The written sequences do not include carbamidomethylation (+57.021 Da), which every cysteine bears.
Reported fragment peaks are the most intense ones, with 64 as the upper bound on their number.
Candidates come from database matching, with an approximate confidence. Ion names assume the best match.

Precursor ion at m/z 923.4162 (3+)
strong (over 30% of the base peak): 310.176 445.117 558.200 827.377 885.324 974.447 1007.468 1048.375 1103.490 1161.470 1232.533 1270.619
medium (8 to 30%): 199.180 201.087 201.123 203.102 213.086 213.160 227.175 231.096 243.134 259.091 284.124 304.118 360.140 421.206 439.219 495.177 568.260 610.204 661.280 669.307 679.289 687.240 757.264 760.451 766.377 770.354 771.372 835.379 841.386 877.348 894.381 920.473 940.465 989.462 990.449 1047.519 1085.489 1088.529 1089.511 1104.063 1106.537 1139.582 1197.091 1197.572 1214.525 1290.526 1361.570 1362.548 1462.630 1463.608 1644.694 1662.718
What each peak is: y2 (310.176); y3 (439.219); y4 (568.260); y5 (669.307); y6 (770.354); y7 (827.377); y8 (974.447); y9 (1103.490); y10 (1232.533); y11 (1361.570); y12 (1462.630); y14 (1662.718); b6 (679.289); b8 (894.381); b9 (1007.468); b10 (1106.537); y3-H2O (421.206); y9-H2O (1085.489); y10-H2O (1214.525); y14-H2O (1644.694); b6-H2O (661.280); b9-H2O (989.462); b9-NH3 (990.449); b10-H2O (1088.529); b10-NH3 (1089.511); int. AE (201.087); int. TT (203.102); int. ET-H2O (213.086); int. LV (213.160); int. ET (231.096); int. EE (259.091); int. ETE (360.140)
Match: TAYDDLTNLVAETEEEFGTTEEYK - 99%
Theoretical neutral mass: 2767.2236 Da
Precursor error: +1.1 ppm
Bond coverage: 15 of 23
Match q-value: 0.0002

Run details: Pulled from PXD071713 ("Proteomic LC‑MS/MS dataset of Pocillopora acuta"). This one is from Pocillopora acuta. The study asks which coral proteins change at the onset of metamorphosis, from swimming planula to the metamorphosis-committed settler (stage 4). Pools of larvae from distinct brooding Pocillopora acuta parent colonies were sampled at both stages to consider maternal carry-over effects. Sample conditions: material: whole larvae (pool of 10); time: stage 4 settler. The digest was prepared with trypsin. Measured on Q Exactive HF (HCD).